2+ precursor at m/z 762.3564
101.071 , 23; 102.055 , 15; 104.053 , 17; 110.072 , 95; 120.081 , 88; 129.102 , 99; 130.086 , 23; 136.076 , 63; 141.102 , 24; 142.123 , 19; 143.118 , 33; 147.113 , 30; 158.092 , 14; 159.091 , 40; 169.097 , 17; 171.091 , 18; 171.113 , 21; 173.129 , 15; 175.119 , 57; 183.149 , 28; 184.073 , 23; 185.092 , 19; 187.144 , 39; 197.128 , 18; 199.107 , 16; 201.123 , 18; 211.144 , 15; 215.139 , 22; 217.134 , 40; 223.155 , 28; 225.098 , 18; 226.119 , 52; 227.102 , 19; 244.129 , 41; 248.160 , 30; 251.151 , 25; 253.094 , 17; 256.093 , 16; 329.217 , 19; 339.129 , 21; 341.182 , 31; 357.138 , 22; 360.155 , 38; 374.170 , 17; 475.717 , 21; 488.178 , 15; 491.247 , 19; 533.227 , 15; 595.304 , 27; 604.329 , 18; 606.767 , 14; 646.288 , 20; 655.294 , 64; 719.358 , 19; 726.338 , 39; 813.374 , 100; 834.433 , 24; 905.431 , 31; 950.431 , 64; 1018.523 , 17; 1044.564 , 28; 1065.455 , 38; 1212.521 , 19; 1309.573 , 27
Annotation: y1 +R = 175.12 | y4 +FC[Carbamidomethyl]L = 595.30 | y5 +M = 726.34 | y6 +S = 813.37 | y7 +H = 950.43 | y7++ = 475.72 | y8 +D = 1065.46 | y8++ = 533.23 | y9 +F = 1212.52 | y9++ = 606.77 | y10 +P = 1309.57 | y10++ = 655.29 | b2 +IT = 215.14 | y1-NH3 = 158.09 | y10-H2O++ = 646.29 | b2-H2O = 197.13 | a2 = 187.14 | internal TP-CO = 171.11 | internal TP = 199.11 | internal HS = 225.10 | internal DH = 253.09 | internal PFD = 360.16 | imm(M) = 104.05 | imm(H) = 110.07 | imm(F) = 120.08
Peptide call: ITPFDHSMFC[Carbamidomethyl]LR (0.99)
PTMs: carbamidomethylation on C10
Calculated monoisotopic mass: 1522.7061 Da
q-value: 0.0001
From protein: Mitogen-activated protein kinase (mak-2, V5IKE7)
Position in protein: 51-62
Observed mass: 1522.698 Da
Stretches of unproven order: I1-T2, F9-L11

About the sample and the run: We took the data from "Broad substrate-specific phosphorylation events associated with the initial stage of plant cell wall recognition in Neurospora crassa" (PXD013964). This sample is of Neurospora crassa origin. Sample details: strain: FGSC 2489; genotype: wild type; medium: Vogel's salts, pre-grown on 2% sucrose; treatment: glucomannodextrins; dose: 2 mM; time: 2 minute. Digestion of the proteins employed trypsin. Recorded on Q Exactive.